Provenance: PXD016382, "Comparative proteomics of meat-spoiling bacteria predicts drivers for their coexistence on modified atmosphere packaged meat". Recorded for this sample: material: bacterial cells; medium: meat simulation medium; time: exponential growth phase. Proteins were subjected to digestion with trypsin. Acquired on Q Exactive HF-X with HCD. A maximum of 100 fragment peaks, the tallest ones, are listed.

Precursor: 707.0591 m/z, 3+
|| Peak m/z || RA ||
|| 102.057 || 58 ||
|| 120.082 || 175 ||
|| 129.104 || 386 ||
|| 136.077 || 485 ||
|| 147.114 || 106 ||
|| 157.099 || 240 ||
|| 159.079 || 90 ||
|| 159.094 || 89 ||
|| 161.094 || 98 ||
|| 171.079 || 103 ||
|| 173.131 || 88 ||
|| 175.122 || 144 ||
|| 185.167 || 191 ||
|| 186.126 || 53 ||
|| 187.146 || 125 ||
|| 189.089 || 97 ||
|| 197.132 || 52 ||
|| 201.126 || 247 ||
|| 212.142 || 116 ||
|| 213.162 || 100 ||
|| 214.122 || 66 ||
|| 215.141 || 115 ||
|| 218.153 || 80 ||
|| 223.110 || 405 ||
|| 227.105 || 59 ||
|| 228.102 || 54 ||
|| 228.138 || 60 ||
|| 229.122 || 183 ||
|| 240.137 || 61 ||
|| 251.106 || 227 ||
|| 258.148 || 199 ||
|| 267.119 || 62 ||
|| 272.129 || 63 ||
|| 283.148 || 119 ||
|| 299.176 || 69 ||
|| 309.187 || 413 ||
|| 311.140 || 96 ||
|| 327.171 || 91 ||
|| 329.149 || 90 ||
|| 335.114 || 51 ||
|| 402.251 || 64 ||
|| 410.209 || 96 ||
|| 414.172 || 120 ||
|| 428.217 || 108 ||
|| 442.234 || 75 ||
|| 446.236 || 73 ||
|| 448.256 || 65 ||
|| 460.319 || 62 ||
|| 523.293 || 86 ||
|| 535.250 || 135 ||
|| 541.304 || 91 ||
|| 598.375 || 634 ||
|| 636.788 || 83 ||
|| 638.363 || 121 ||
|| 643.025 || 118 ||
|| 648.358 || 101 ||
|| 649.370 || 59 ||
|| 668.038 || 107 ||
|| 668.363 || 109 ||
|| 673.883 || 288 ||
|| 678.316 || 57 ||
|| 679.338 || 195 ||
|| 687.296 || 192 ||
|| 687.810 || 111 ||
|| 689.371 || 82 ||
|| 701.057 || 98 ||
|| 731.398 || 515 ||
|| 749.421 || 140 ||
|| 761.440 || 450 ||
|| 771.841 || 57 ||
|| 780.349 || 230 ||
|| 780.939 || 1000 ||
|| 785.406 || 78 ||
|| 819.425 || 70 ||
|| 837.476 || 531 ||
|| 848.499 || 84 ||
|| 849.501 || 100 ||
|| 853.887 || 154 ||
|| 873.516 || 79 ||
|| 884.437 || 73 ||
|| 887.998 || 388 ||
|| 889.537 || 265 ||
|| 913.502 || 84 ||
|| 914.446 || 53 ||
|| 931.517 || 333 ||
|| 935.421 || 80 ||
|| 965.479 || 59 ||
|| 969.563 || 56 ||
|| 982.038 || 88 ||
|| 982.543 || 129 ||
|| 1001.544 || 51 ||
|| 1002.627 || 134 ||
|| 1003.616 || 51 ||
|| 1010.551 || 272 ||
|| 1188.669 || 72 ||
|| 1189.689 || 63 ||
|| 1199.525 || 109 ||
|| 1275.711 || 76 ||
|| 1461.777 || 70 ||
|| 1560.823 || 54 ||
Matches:
- VGTSTIVDASGEIKYPVINR (prob. 99%)
Modifications: none
Elemental formula: C93H155N25O31
Theoretical neutral mass: 2118.1321 Da
Intensity explained: 56%
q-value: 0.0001
Identified fragments:
mz,ion
780.939,y14^2+
598.375,y5
837.476,y15^2+
731.398,y13^2+
136.077,immonium Y
761.440,y6
887.998,y16^2+
129.104,a2
931.517,y17^2+
673.883,y12^2+
1010.551,y19^2+
889.537,y7
157.099,b2
258.148,b3
185.167,int(IV-CO)
175.122,y1
1002.627,y8
982.543,y18^2+ M+1
187.146,int(TI-CO)
638.363,y11^2+
215.141,int(TI)
428.217,b5-H2O
171.079,int(TS-H2O)
213.162,int(IV)
701.057,parent-H2O^3+
161.094,int(TS-CO)
189.089,int(TS)
327.171,b4-H2O
541.304,b6-H2O
159.079,int(GT)
982.038,y18^2+
1275.711,y11
1461.777,y13
402.251,y3
240.137,b3-H2O
228.138,int(IN)
102.057,immonium E
197.132,int(PV)
1001.544,y19-H2O^2+